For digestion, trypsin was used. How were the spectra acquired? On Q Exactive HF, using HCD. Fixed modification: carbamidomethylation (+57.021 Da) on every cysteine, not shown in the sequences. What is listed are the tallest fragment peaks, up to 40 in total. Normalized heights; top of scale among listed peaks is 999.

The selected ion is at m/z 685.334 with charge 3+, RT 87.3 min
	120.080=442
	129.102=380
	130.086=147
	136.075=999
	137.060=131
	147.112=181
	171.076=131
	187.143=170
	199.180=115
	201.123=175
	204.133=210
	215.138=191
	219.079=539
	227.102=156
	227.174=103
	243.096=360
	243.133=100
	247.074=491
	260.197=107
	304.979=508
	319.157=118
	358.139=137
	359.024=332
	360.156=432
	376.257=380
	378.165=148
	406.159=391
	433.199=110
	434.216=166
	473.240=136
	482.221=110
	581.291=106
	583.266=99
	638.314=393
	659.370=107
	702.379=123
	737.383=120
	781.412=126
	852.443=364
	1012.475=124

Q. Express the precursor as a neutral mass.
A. 2052.980 Da, found by subtracting 1.00728 from the m/z and multiplying the difference by 3.

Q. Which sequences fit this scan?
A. DMIILPEMVGSMVGVYN[Deamidated]GK
Chance of being right: 99%

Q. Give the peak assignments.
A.
mz,ion
129.102,y1-18
130.086,y1-17
136.075,imm Y
147.112,y1
199.180,internal-II-28
204.133,y2
219.079,a2
227.102,internal-PE
227.174,internal-II
247.074,b2
319.157,y3
358.139,internal-PEM
360.156,b3
378.165,internal-VYN[Deamidated]
473.240,b4
482.221,y4
581.291,y5
638.314,y6
737.383,y7
1012.475,y10

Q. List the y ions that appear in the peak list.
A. y1, y2, y3, y4, y5, y6, y7 and y10.

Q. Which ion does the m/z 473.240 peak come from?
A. The ion b4 accounts for m/z 473.240: the first 4 residues (DMII), charge 1+.

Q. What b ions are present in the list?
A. b2, b3 and b4.